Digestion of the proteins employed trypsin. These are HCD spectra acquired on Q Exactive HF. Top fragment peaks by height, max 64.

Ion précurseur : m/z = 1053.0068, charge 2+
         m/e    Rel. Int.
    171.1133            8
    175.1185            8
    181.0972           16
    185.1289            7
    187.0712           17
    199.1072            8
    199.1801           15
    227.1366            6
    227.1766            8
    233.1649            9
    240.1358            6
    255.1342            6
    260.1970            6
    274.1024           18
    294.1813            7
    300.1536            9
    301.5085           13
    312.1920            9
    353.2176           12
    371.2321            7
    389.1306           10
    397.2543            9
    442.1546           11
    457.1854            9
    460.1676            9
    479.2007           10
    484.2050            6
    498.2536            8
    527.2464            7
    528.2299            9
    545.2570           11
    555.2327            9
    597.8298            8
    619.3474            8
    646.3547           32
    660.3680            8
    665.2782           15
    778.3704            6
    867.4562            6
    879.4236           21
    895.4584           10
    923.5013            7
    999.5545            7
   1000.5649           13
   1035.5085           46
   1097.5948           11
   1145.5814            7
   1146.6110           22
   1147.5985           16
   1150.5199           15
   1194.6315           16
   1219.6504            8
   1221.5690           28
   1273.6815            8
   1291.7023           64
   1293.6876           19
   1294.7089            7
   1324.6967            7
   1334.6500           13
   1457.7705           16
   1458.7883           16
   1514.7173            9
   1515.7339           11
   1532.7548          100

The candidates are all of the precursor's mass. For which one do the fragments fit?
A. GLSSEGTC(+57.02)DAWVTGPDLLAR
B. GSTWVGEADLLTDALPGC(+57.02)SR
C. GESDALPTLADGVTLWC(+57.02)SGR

Answer: C
b and y ions matched: 2 for A, 2 for B and 14 for C.

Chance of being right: 99%
Fragment matches: 1532.7548 is y14+, 1035.5085 is y9+, 1221.5690 is y11+, 879.4236 is y7+, 274.1024 is b3+, 187.0712 is b2+, 181.0972 is internal PT-H2O, 665.2782 is y5+, 1150.5199 is y10+, 1334.6500 is y12+, 1515.7339 is y14-NH3+, 442.1546 is b5-H2O+, 479.2007 is y4+, 389.1306 is b4+, 300.1536 is internal DAL, 460.1676 is b5+, 1514.7173 is y14-H2O+, 312.1920 is internal LPT, 555.2327 is b6-H2O+, 498.2536 is internal PTLAD, 175.1185 is y1+, 171.1133 is internal PT-CO, 199.1072 is internal PT, 294.1813 is internal LPT-H2O, 185.1289 is internal AL, 778.3704 is y6+